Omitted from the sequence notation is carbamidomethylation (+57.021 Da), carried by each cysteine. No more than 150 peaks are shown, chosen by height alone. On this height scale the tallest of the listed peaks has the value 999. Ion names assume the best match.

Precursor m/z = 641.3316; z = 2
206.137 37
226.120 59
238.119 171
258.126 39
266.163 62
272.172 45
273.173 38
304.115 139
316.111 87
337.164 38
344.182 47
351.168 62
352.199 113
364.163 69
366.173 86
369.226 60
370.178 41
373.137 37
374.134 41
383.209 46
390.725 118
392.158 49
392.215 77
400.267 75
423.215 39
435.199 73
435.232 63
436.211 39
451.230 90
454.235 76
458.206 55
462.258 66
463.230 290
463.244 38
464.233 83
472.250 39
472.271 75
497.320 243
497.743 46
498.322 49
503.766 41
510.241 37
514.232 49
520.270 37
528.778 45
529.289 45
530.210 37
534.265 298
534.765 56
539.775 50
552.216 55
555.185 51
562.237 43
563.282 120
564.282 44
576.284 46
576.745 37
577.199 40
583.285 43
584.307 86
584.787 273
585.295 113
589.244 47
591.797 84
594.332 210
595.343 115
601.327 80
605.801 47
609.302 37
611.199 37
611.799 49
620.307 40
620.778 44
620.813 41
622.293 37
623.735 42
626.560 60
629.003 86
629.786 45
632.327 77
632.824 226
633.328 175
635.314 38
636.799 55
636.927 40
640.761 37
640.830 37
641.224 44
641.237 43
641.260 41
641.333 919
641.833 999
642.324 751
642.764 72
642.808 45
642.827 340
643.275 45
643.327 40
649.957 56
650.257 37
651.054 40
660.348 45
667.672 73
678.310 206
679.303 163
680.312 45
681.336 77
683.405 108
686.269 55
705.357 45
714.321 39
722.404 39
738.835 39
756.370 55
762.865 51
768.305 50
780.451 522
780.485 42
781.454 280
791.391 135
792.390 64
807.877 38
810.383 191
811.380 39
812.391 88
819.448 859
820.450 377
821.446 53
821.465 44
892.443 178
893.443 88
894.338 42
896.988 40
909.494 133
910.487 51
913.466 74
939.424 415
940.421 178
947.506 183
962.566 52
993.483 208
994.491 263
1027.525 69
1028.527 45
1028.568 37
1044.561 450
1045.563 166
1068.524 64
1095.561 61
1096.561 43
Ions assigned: 364.163: y3 +GCK, 435.199: y4 +A, 534.265: y5 +V, 681.336: y6 +F, 810.383: y7 +E, 939.424: y8 +E, 584.787: y10++ +TK, 472.271: b4, 601.327: b5 +E, 576.284: y10-NH3++, 451.230: b8-NH3++, 632.327: p-H2O++, 632.824: p-NH3++, 633.328: p-NH3++ isotope, 811.380: y7 isotope, 940.421: y8 isotope
Assignment: LTKEEFVAGCK
Posterior probability: 0.99
Modified residues: only the fixed ones; Chemical formula: C56H92N14O18S; Calculated monoisotopic mass: 1280.6435 Da; Explained intensity: 14%; Bonds covered: 7 of 10; Observed mass: 1280.649 Da

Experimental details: The sample originates from Adineta vaga. Sample details: material: whole animal soluble protein extract. Proteolysis: trypsin. Mass spectrometer: timsTOF Pro.